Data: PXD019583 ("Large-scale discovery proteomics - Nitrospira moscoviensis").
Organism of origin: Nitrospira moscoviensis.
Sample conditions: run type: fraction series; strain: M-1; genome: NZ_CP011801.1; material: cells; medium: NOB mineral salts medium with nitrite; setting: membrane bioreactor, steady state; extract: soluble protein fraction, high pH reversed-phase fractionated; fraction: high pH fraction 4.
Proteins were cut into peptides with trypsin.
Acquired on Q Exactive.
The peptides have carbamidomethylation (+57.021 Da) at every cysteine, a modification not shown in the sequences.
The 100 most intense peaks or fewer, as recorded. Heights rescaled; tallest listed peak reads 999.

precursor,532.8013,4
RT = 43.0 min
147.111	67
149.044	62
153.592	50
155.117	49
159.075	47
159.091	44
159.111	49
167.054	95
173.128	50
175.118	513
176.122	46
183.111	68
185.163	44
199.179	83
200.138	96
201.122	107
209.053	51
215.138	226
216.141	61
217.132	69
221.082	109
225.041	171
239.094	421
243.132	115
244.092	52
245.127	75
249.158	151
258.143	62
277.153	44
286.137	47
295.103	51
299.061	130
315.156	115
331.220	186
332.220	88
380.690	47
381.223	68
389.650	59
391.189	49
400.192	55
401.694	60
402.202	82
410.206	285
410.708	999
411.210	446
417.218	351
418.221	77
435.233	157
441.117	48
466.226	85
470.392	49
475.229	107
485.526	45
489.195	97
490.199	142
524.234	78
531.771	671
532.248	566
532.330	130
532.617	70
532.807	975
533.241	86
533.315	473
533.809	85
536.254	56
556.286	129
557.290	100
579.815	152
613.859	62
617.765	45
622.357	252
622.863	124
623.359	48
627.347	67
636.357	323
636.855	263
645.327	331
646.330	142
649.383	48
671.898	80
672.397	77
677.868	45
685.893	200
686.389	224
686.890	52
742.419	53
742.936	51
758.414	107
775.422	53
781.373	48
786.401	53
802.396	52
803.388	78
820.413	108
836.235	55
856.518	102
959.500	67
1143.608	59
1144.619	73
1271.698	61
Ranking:
- KAIYKRPEDGIVLIDQNR (0.90)
Mods: none | Theoretical neutral mass: 2127.1800 Da | Share of listed intensity explained: 23% | Bond coverage: 7 of 17 | Precursor neutral mass: 2127.176 Da
Interpreted peaks:
175.118 → y1
417.218 → y3
645.327 → y5
758.414 → y6
200.138 → b2
579.815 → b10 2+
1271.698 → b11
636.357 → b11 2+
685.893 → b12 2+
400.192 → y3-NH3
183.111 → b2-NH3
627.347 → b11-H2O 2+
286.137 → internal DGI
176.122 → y1 isotope
418.221 → y3 isotope
636.855 → b11 2+ isotope
646.330 → y5 isotope
686.389 → b12 2+ isotope
686.890 → b12 2+ 2nd isotope